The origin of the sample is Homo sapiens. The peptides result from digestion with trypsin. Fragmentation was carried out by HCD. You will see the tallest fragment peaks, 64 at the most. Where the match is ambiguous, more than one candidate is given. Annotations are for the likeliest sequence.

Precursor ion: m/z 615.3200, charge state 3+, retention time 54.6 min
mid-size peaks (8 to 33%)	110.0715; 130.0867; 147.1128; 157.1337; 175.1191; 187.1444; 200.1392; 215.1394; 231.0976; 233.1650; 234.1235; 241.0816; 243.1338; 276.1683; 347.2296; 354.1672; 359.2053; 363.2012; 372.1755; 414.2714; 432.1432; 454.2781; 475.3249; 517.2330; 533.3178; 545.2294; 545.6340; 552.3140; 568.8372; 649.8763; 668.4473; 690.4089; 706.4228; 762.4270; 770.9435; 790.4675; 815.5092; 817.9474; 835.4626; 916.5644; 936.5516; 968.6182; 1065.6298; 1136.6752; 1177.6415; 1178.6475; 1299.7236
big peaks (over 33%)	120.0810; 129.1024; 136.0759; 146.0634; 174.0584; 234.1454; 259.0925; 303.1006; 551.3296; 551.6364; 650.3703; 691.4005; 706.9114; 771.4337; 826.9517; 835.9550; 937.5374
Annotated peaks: y1 at 147.11 | y2 at 234.15 | y3 at 347.23 | y4 at 475.32 | y6 at 690.41 | y8 at 936.55 | y11^2 at 649.88 | y12^2 at 706.42 | y13^2 at 770.94 | y14^2 at 835.46 | y1-18 at 129.10 | y1-17 at 130.09 | y13-17^2 at 762.43 | y14-17^2 at 826.95 | imm(F) at 120.08 | imm(Y) at 136.08
Putative IDs:
1. [Carbamyl]-MEEIYAKFVSQKISK	90%
Chemical formula: C83H134N20O25S
Share of listed intensity explained: 24%
Cleavages seen: 10 of 14
Protein's organism: Homo sapiens